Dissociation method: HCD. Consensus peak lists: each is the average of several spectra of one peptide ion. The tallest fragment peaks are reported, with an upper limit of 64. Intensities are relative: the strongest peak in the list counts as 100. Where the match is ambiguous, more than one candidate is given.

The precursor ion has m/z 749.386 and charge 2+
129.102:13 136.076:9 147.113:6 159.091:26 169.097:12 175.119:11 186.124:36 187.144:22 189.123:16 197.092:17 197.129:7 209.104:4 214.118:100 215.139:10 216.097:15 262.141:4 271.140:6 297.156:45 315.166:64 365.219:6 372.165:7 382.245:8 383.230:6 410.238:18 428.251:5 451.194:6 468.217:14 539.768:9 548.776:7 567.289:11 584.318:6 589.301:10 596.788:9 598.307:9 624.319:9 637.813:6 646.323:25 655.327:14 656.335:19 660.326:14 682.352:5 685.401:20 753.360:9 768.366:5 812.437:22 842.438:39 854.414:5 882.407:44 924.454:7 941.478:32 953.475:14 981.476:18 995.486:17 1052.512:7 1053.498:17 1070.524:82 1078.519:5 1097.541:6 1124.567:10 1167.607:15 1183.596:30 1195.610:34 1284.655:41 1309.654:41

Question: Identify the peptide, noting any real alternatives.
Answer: VNTIEERPGGAANVA (99%)

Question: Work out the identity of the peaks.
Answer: 186.124 (a2+) | 187.144 (internal TI-CO) | 189.123 (y2+) | 197.092 (b2-NH3+) | 197.129 (internal TI-H2O) | 214.118 (b2+) | 215.139 (internal TI) | 216.097 (internal NT) | 297.156 (b3-H2O+) | 315.166 (b3+) | 410.238 (b4-H2O+) | 428.251 (b4+) | 468.217 (internal PGGAAN) | 589.301 (b12-H2O++) | 598.307 (b12++) | 646.323 (b13-H2O++) | 655.327 (b13++) | 656.335 (y8+) | 812.437 (y9+) | 842.438 (b7+) | 924.454 (y10-NH3+) | 941.478 (y10+) | 1052.512 (y11-H2O+) | 1070.524 (y11+) | 1124.567 (b11+) | 1167.607 (a12+) | 1183.596 (y12+) | 1195.610 (b12+) | 1284.655 (y13+) | 1309.654 (b13+)